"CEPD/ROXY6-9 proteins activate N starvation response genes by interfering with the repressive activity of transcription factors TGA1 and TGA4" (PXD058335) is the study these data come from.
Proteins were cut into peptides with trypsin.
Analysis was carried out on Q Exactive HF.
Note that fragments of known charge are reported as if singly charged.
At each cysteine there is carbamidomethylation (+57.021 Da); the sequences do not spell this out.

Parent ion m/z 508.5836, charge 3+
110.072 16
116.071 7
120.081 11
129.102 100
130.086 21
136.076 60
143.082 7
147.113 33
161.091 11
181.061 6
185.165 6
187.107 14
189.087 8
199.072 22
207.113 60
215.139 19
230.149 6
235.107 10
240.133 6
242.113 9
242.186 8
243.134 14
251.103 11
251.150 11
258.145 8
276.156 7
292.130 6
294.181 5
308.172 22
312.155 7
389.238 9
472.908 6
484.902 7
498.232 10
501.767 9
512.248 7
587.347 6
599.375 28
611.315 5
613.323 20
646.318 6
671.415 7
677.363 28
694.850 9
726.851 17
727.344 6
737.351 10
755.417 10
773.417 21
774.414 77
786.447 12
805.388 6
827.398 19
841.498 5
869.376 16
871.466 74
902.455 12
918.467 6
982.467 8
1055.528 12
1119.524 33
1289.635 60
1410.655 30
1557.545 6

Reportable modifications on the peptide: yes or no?
The answer is yes: oxidation on M10.

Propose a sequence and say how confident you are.
AYGIHLGTEM(+15.99)CKK - very strong

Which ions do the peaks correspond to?
y1-H2O: 129.102
y11: 1289.635
a2: 207.113
Imm-Y: 136.076
y1: 147.113
y9: 1119.524
int. GIH: 308.172
y1-NH3: 130.086
y12²⁺: 726.851
Imm-H: 110.072
y7: 869.376
y9-CH4SO: 1055.528
b2: 235.107
y12-CH4SO²⁺: 694.850
y8: 982.467
y12³⁺: 484.902
y7-CH4SO: 805.388
y8-CH4SO: 918.467
b3: 292.130